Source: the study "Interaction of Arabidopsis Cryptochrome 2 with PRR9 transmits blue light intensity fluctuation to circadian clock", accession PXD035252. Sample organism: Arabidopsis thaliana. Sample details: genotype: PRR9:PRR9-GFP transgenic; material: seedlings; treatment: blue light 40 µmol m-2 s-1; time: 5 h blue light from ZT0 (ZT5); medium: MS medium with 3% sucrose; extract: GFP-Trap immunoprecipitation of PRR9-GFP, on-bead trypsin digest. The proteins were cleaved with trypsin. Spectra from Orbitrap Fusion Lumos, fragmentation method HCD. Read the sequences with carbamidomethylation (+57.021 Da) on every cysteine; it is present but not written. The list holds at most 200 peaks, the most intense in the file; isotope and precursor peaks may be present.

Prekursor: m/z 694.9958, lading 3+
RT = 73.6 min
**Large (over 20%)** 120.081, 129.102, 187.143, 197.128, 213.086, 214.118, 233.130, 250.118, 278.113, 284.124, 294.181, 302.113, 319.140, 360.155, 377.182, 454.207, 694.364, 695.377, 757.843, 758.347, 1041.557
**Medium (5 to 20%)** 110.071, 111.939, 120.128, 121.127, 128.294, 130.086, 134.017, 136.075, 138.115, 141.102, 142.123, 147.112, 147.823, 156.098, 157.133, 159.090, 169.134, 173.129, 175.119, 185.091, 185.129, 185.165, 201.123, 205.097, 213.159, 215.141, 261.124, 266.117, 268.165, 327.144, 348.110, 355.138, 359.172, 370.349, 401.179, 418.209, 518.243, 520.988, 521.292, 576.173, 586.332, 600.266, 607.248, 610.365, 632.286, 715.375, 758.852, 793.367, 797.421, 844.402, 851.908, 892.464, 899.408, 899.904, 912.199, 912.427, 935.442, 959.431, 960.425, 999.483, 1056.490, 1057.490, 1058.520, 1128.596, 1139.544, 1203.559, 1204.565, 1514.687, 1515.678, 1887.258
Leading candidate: ITAPDAPYDDDQMKEVFK (0.90)
PTMs: none
Molecular formula: C92H139N21O32S
Monoisotopic mass: 2081.9616 Da
Matched intensity: 27%
Backbone bonds with an ion: 8 of 17
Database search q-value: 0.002
Neutral mass: 2081.966 Da
Stretches of unproven order: I1-T2, P4-D5, P7-D9, D10-E15
Marked peaks:
ion	m/z
y3^2	197.128
y12^2	757.843
internal APD	284.124
y1-H2O	129.102
immonium F	120.081
y12^2 M+1	758.347
y2	294.181
a2	187.143
immonium Y	136.075
b3-H2O	268.165
b2	215.141
y12 M+1	1515.678
y15^2 M+1	899.904
y13^2	793.367
y12^2 M+2	758.852
y7-NH3	892.464
y12	1514.687
y1	147.112
y15^2	899.408
y9	1139.544
y1-NH3	130.086